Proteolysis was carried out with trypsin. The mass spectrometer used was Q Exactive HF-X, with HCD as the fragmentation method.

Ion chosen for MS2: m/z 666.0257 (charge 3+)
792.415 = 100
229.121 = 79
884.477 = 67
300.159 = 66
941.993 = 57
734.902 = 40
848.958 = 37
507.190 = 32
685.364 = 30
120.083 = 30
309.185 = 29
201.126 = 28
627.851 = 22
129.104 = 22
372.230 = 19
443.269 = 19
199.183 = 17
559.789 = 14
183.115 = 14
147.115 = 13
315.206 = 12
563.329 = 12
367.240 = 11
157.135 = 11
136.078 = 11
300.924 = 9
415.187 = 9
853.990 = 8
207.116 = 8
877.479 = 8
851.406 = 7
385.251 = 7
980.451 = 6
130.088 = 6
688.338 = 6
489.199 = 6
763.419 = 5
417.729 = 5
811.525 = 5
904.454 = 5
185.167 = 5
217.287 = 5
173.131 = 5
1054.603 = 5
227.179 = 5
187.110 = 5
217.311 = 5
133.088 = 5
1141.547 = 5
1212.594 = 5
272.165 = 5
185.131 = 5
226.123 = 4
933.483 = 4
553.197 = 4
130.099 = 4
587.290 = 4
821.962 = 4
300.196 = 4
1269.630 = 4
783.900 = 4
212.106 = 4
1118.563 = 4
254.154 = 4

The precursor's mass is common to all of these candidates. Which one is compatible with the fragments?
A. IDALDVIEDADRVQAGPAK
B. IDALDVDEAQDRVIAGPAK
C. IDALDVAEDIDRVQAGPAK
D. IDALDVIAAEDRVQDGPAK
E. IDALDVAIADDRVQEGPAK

B, i.e. IDALDVDEAQDRVIAGPAK.

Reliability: 99%
Assignments:
129.104	y1-H2O
130.088	y1-NH3
147.115	y1
157.135	int(AL-CO)
185.131	int(AL)
201.126	a2
226.123	int(AGP)
229.121	b2
272.165	a3
300.159	b3
315.206	y3
372.230	y4
415.187	int(DALD)
443.269	y5
563.329	y11^2
627.851	y12^2
685.364	y13^2
734.902	y14^2
783.900	y15-NH3^2
792.415	y15^2
811.525	y8
848.958	y16^2
884.477	y17^2
933.483	y18-NH3^2
941.993	y18^2